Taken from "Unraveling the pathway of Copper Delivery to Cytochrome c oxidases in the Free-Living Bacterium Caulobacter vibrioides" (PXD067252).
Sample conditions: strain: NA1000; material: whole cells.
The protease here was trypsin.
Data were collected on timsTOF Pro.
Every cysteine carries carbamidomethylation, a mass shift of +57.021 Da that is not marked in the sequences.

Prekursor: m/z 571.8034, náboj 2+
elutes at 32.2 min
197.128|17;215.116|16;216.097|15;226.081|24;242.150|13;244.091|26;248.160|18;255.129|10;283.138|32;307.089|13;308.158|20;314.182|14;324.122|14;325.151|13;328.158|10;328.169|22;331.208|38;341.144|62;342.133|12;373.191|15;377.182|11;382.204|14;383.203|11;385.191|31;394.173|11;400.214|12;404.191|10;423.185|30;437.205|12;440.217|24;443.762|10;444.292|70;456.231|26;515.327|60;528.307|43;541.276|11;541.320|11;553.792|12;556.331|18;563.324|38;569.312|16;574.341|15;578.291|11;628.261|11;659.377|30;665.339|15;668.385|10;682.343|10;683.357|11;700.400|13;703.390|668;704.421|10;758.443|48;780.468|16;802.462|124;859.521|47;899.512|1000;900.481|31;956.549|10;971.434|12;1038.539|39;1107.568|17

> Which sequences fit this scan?
NEPVMGAIVGR (very strong, 99%)

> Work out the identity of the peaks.
197.128  internal PV
215.116  y2-NH3
216.097  a2
226.081  b2-H2O
242.150  internal GAI
244.091  b2
314.182  y3-NH3
324.122  b3-NH3
328.169  internal PVM
331.208  y3
341.144  b3
373.191  internal MGAI
385.191  internal PVMG
423.185  b4-NH3
440.217  b4
444.292  y4
515.327  y5
569.312  internal PVMGAI
703.390  y7
802.462  y8
899.512  y9

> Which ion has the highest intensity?
That peak, m/z 899.512, is y9: the last 9 residues (PVMGAIVGR), charge 1+.